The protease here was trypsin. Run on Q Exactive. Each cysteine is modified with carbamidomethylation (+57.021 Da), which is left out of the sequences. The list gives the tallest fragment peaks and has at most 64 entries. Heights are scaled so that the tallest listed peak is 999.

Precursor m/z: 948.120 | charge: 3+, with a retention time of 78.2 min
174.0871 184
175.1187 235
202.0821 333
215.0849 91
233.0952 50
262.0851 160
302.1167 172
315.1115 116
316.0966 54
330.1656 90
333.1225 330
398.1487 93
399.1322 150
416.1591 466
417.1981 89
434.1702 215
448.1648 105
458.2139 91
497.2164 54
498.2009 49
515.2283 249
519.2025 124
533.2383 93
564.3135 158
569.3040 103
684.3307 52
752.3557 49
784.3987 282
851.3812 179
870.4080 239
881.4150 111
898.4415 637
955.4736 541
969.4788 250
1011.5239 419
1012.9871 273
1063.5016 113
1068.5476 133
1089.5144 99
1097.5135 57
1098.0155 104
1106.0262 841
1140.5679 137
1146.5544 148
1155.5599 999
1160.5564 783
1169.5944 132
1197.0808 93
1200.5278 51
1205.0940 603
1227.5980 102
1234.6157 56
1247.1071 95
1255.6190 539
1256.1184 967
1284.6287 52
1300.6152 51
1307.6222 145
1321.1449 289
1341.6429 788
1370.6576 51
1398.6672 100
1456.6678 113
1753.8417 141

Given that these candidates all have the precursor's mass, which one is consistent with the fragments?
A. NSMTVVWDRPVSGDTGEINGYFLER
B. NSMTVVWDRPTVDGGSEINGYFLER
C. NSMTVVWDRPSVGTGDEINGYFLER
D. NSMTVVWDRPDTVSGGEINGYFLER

Option B: NSMTVVWDRPTVDGGSEINGYFLER. Series b and y, matched ions: 19 for A, 23 for B, 19 for C and 20 for D.

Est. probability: 99%
Assigned peaks: 174.0871 = a_2 | 175.1187 = y_1 | 202.0821 = b_2 | 215.0849 = MT-18 internal | 233.0952 = MT internal | 315.1115 = b_3-18 | 316.0966 = b_3-17 | 330.1656 = SEI internal | 333.1225 = b_3 | 416.1591 = b_4-18 | 434.1702 = b_4 | 458.2139 = WDR internal | 515.2283 = b_5-18 | 533.2383 = b_5 | 564.3135 = y_4 | 784.3987 = y_6 | 881.4150 = y_7-17 | 898.4415 = y_7 | 955.4736 = y_17^2 | 1011.5239 = y_8 | 1012.9871 = y_18^2 | 1089.5144 = b_9 | 1097.5135 = y_19-17^2 | 1098.0155 = y_19-17^2 M+1 | 1106.0262 = y_19^2 | 1140.5679 = y_9 | 1146.5544 = y_20-18^2 | 1155.5599 = y_20^2 | 1205.0940 = y_21^2 | 1227.5980 = y_10 | 1247.1071 = y_22-17^2 | 1255.6190 = y_22^2 | 1256.1184 = y_22^2 M+1 | 1284.6287 = y_11 | 1321.1449 = y_23^2 | 1341.6429 = y_12 | 1456.6678 = y_13 | 1753.8417 = y_16
Probable co-eluting peptide: NM(+15.99)WAAFPPDVGGNVDYK (2+, m/z 948.93): 262.0851 = b_2 | 448.1648 = b_3 | 519.2025 = b_4 | 752.3557 = y_7 | 1063.5016 = y_10 | 1160.5564 = y_11 | 1307.6222 = y_12